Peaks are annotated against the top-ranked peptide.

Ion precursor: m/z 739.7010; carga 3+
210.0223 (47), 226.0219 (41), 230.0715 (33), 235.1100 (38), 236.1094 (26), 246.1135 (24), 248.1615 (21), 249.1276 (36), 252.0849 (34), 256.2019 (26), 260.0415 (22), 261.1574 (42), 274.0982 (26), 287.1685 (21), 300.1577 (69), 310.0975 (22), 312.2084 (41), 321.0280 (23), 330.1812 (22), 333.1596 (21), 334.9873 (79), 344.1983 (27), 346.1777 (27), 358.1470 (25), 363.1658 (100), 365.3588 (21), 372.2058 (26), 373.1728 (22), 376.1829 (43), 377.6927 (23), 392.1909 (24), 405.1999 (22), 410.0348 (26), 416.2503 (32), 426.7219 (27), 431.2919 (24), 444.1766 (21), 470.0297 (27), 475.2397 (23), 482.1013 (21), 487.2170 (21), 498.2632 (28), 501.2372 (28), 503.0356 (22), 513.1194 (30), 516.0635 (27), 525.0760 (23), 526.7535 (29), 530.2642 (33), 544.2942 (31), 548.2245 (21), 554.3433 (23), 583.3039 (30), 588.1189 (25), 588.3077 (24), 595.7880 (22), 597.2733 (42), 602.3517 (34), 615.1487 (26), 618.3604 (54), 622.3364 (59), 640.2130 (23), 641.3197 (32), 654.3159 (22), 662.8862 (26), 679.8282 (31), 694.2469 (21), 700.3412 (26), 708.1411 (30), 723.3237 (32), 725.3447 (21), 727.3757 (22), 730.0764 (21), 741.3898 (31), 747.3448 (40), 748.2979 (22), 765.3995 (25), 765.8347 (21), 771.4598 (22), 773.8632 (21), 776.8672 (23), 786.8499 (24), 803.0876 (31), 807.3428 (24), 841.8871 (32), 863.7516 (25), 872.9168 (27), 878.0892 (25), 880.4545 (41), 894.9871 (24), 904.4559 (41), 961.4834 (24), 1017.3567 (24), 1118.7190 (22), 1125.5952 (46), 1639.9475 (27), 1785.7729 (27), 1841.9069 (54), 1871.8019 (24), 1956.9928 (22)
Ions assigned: 248.1615 [y2 +TK] | 618.3604 [y5 +AWL] | 880.4545 [y7 +DF] | 1841.9069 [y16] | 376.1829 [b3 +FDL] | 372.2058 [b7-H2O^2+] | 235.1100 [a2]
Rank 1: FDLVASKNDAFEDFAWLTK
Chance of being right: 0.60
Alternative assignments: other, 0.40

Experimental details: The biological source of the sample is Saccharomyces cerevisiae. Experimental condition: material: mitochondria. The protein sample was treated with trypsin for digestion. Instrument: impact II. Multiply charged fragments may be listed at their singly charged m/z, since the data were charge-deconvoluted.